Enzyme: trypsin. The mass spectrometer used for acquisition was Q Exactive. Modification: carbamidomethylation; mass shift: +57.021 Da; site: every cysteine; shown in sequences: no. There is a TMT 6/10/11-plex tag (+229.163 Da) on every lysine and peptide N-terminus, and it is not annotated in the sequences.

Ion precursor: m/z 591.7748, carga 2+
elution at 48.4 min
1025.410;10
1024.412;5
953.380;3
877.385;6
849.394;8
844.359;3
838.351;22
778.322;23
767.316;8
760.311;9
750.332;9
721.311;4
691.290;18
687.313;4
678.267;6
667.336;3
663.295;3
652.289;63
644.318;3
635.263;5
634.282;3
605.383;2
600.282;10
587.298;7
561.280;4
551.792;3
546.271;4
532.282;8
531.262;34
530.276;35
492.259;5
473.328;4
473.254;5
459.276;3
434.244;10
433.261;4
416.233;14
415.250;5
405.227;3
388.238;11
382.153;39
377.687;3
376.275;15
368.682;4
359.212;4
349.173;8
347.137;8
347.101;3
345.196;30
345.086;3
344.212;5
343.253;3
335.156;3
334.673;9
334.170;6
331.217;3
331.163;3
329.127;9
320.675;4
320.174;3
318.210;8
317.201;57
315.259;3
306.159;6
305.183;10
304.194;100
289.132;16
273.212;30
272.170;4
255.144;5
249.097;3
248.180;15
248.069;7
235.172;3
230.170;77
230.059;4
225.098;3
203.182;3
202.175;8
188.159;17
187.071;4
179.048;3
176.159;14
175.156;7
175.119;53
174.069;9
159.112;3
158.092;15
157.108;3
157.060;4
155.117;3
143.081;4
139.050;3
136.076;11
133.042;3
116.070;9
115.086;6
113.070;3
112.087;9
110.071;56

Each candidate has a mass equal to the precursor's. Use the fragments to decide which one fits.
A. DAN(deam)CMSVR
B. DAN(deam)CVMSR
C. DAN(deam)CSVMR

Choose C, DAN(deam)CSVMR.

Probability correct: 0.99
Labelled peaks:
112.09 R-NH3 immonium
133.04 C(cam) immonium
157.11 y(1)-H2O
158.09 y(1)-NH3
175.12 y(1)
230.17 intact tag
289.13 y(2)-NH3
306.16 y(2)
317.20 a(1)
329.13 int CSV-H2O
345.20 b(1)
347.10 int AN(deam)C
347.14 int CSV
388.24 a(2)
405.23 y(3)
416.23 b(2)
492.26 y(4)
531.26 b(3)
634.28 y(5)-H2O
635.26 y(5)-NH3
652.29 y(5)
663.30 a(4)
691.29 b(4)
750.33 a(5)
760.31 b(5)-H2O
767.32 y(6)
778.32 b(5)
838.35 y(7)
849.39 a(6)
877.39 b(6)